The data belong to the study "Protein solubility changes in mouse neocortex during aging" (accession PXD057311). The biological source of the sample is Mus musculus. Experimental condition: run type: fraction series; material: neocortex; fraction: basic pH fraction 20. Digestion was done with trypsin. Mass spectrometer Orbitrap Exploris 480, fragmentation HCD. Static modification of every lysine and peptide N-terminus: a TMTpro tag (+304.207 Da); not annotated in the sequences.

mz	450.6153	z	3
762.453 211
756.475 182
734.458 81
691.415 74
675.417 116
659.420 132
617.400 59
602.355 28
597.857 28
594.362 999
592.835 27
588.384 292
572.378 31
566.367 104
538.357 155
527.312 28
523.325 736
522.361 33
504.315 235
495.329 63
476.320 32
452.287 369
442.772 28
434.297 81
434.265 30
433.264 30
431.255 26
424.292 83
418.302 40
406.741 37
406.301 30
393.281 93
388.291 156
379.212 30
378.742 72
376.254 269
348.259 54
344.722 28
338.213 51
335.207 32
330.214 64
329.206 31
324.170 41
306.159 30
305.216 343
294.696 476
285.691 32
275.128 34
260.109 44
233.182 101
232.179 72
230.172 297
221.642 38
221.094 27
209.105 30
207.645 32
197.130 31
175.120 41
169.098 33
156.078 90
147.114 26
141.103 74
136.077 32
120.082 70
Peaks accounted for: y2 588.384; y2^2+ 294.696; y3 659.420; y3^2+ 330.214; y4 756.475; y4^2+ 378.742; b1 452.287; b2 523.325; b3 594.362; b4 691.415; b5 762.453; y1-NH3 434.297; a1 424.292; a2 495.329; a3 566.367; a5 734.458; prec^2+ 675.417; internal-AP-CO 141.103; internal-AP 169.098; internal-AH 209.105; internal-PAH 306.159; immonium F 120.082; cleaved tag 305.216
What it could be: {"FAAPAHK": 0.95}
Elemental formula: C51[13C]14H102N12[15N]4O14
Monoisotopic mass: 1348.8113 Da
Mass error: +9.5 ppm
Intensity explained: 65%
Cleavages seen: 5 of 6
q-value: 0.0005
Protein: Receptor-type tyrosine-protein phosphatase S (Ptprs, B0V2N1)
Position in protein: 867-873
Observed mass: 1348.824 Da